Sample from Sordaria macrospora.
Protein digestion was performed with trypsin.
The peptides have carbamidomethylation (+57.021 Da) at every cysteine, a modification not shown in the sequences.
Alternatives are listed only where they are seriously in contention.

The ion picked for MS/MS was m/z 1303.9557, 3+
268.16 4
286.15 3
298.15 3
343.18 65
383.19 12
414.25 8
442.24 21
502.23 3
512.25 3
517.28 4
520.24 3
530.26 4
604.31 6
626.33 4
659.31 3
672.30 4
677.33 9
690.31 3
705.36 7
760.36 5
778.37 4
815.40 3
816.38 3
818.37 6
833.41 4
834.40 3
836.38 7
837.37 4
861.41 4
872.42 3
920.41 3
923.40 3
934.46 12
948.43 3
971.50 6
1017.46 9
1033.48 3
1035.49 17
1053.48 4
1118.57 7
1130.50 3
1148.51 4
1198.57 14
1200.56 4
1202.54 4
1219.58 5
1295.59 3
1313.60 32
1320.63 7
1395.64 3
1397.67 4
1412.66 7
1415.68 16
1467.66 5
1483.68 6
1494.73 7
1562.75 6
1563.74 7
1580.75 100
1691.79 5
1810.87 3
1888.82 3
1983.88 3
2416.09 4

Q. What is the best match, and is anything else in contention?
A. GVWVPSPTFFTTSSPSTFSSTQPAVDYTTQTSHTLF - confident

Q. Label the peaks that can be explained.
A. 1580.75 (y14), 343.18 (b3), 1313.60 (y11), 442.24 (b4), 1198.57 (y10), 934.46 (y8), 383.19 (internal PSPT), 677.33 (internal PSPTFF), 414.25 (a4), 1412.66 (y12), 1494.73 (b14), 1563.74 (y14-NH3), 1118.57 (b10), 705.36 (y6), 971.50 (b9), 604.31 (y5), 1562.75 (y14-H2O), 1691.79 (y15-NH3), 517.28 (y4), 833.41 (y7), 530.26 (internal PSPTF), 626.33 (b6), 2416.09 (y22), 268.16 (internal PAV), 816.38 (y7-NH3), 1295.59 (y24 2+), 815.40 (y7-H2O), 520.24 (internal PSTFS), 1395.64 (y12-NH3)

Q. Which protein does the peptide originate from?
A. Aldolase (SMACR_07611, A0A8S9A0F1), residues 10 to 45.